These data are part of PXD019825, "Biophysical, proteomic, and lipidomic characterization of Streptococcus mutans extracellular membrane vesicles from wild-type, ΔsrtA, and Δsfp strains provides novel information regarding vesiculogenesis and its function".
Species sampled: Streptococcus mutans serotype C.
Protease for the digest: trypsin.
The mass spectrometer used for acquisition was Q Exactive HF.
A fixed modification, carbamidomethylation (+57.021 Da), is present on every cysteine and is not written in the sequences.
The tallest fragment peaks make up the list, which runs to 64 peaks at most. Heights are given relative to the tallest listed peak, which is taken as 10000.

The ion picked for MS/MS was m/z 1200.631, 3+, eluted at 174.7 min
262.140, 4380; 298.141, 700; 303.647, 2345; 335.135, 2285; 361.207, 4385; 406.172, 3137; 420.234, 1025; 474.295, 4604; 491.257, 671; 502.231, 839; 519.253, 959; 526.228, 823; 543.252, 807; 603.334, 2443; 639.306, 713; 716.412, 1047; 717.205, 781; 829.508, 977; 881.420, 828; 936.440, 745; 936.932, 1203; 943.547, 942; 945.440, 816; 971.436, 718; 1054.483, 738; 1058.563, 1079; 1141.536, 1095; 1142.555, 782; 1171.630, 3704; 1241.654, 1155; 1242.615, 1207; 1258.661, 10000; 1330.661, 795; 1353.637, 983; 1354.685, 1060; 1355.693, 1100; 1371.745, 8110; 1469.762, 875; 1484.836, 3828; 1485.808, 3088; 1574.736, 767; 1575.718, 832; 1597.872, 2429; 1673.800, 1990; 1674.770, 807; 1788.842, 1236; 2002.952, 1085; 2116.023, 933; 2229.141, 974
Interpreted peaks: 262.14 y2 | 335.14 b3 | 361.21 y3 | 406.17 b4 | 474.30 y4 | 491.26 a5 | 502.23 b5-NH3 | 519.25 b5 | 603.33 y5 | 716.41 y6 | 829.51 y7 | 936.44 b17-H2O++ | 936.93 b17-NH3++ | 943.55 y8 | 945.44 b17++ | 1171.63 y10 | 1241.65 y11-NH3 | 1258.66 y11 | 1330.66 b12 | 1371.75 y12 | 1484.84 y13 | 1574.74 b14 | 1597.87 y28++ | 1673.80 b15 | 1788.84 b16 | 2002.95 b18 | 2116.02 b19 | 2229.14 b20
Putative peptide: GNYAIEGINELRDEVDTLLIISNNNLLEIVDK
Reliability: 99%
PTMs: none; Formula: C157H259N41O55; Calculated mass: 3598.8730 Da; Explained intensity: 75%; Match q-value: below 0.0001; From protein: Cell division protein FtsZ (ftsZ, A0AAX1K0U4); Location: 145-176; Organism: Streptococcus mutans; Neutral mass: 3598.871 Da; Order taken from the database: G1-Y3, E6-R12, D13-E14, D31-K32